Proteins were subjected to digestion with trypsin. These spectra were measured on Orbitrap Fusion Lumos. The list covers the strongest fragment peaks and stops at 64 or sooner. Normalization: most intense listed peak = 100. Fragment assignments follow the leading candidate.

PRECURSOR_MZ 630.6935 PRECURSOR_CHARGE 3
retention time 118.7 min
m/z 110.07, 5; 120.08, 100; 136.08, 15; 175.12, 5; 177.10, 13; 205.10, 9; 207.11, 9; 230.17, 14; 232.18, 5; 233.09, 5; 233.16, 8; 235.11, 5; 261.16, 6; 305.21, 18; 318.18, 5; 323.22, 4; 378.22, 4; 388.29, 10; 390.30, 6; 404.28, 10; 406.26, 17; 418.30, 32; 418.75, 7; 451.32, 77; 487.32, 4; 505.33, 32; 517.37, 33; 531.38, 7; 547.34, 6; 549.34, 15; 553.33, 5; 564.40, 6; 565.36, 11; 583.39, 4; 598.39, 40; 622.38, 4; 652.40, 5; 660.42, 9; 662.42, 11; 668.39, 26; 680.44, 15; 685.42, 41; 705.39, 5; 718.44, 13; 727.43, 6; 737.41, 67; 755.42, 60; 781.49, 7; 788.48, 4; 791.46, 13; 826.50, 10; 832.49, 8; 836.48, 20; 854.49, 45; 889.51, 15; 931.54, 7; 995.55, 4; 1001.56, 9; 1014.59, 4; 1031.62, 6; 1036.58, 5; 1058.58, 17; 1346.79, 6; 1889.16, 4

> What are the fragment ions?
* 451.32 = y1 +K(tmtpro)
* 598.39 = y2 +F
* 685.42 = y3 +S
* 832.49 = y4 +F
* 889.51 = y5 +G
* 1036.58 = y6 +F
* 406.26 = b1 +(tmtpro)-T
* 505.33 = b2 +V
* 668.39 = b3 +Y
* 755.42 = b4 +S
* 854.49 = b5 +V
* 1001.56 = b6 +F
* 1058.58 = b7 +G
* 487.32 = b2-H2O
* 737.41 = b4-H2O
* 836.48 = b5-H2O
* 727.43 = a4
* 826.50 = a5
* 177.10 = int(FG-CO)
* 205.10 = int(FG)
* 207.11 = int(FS-CO)
* 235.11 = int(FS)
* 120.08 = immonium F
* 136.08 = immonium Y
* 305.21 = cleaved tag

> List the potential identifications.
(tmtpro)-TVYSVFGFSFK(tmtpro) 99%